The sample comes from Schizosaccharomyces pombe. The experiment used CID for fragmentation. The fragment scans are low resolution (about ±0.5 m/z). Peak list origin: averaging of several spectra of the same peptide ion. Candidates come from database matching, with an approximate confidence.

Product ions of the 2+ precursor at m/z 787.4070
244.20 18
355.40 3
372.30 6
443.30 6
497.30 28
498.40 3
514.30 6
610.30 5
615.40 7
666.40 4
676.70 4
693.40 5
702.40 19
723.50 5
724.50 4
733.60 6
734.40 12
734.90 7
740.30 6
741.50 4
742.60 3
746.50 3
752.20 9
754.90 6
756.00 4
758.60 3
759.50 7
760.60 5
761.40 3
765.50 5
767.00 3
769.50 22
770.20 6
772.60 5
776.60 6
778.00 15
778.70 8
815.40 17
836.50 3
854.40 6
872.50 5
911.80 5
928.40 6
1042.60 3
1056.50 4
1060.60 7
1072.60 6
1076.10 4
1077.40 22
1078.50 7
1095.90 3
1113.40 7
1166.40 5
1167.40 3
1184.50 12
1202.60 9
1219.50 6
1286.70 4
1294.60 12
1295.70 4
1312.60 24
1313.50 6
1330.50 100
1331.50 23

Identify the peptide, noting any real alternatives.
STVDDQILSTAAQPK (0.99)

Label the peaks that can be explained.
m/z 244.20: y2
m/z 372.30: y3
m/z 443.30: y4
m/z 497.30: y5-NH3
m/z 498.40: y5-NH3 13C
m/z 514.30: y5
m/z 615.40: y6
m/z 693.40: y13(2+)
m/z 702.40: y7
m/z 759.50: b7
m/z 778.70: p-H2O(2+)
m/z 815.40: y8
m/z 854.40: b8-H2O
m/z 872.50: b8
m/z 1042.60: b10-H2O
m/z 1060.60: b10
m/z 1184.50: b12-H2O
m/z 1202.60: b12
m/z 1286.70: y12
m/z 1312.60: b13-H2O
m/z 1313.50: b13-H2O 13C
m/z 1330.50: b13
m/z 1331.50: b13 13C

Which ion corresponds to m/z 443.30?
The ion observed at m/z 443.30 is y4. It represents the last 4 residues (AQPK), charge 1+.

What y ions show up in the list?
y2, y3, y4, y5, y6, y7, y8, y12 and y13.

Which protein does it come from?
Cyclin pch1 (pch1, O74627), residues 314 to 328.

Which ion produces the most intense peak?
At m/z 1330.50 the ion is b13, which denotes the first 13 residues (STVDDQILSTAAQ), charge 1+.